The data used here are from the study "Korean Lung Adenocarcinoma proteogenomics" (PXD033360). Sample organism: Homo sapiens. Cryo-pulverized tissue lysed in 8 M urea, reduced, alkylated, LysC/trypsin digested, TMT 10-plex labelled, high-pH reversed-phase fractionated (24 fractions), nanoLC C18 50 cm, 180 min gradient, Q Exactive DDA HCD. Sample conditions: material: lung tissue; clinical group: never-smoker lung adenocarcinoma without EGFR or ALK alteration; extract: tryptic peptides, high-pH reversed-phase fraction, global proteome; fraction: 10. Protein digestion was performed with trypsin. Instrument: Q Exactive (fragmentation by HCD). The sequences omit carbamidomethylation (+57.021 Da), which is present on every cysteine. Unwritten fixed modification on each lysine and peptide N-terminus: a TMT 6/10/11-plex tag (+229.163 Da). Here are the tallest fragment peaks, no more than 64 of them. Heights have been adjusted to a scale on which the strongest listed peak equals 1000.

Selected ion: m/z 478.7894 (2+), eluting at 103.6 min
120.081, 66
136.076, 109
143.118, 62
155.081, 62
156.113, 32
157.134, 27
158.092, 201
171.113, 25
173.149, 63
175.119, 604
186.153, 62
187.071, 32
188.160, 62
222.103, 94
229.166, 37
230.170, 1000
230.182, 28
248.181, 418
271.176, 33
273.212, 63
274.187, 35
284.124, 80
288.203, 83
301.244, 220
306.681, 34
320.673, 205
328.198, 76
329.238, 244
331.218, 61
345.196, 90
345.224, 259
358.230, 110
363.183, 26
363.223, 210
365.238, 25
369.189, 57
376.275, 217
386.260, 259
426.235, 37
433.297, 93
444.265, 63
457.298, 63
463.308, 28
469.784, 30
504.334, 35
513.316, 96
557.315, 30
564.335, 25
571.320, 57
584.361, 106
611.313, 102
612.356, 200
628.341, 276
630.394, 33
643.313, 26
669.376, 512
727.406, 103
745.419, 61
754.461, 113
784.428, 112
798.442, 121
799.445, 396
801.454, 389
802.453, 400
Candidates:
- VGPEGLR: 99%
Mods: only the fixed ones | Mass error: -1.2 ppm | Cleavages seen: 5 of 6 | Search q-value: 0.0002 | Organism: Homo sapiens | Residues the ladder does not order: P3-E4
Fragment assignments: 158.092 y1-NH3; 175.119 y1; 230.170 cleaved tag; 271.176 y2-NH3; 284.124 internal GPE; 288.203 y2; 301.244 a1; 328.198 y3-NH3; 329.238 b1; 345.224 y3; 386.260 b2; 469.784 p-H2O^2; 571.320 y5; 584.361 a4; 611.313 y6-NH3; 612.356 b4; 628.341 y6; 669.376 b5